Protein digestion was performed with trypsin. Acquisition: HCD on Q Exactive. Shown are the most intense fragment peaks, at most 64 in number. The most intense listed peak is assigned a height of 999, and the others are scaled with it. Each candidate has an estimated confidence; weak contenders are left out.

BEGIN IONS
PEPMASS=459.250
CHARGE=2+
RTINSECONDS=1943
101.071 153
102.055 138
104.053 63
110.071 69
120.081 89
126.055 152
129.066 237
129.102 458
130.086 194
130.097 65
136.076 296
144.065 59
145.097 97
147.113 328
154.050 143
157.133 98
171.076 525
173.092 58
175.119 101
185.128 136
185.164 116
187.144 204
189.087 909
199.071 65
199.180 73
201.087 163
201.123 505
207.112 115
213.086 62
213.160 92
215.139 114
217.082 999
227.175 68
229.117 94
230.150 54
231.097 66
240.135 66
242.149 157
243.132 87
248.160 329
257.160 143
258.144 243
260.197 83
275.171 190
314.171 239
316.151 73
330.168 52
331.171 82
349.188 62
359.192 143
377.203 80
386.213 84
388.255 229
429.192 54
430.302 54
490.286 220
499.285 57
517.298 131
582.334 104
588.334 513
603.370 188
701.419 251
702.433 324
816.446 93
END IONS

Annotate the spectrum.
147.113 (y1); 275.171 (y2); 388.255 (y3); 517.298 (y4); 588.334 (y5); 701.419 (y6); 816.446 (y7); 217.082 (b2); 330.168 (b3); 129.102 (y1-H2O); 130.086 (y1-NH3); 257.160 (y2-H2O); 258.144 (y2-NH3); 499.285 (y4-H2O); 199.071 (b2-H2O); 189.087 (a2); 314.171 (int(IAE)); 101.071 (immonium Q); 102.055 (immonium E)

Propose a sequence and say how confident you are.
TDIAELQK
ID confidence: 0.99

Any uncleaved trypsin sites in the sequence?
It has none.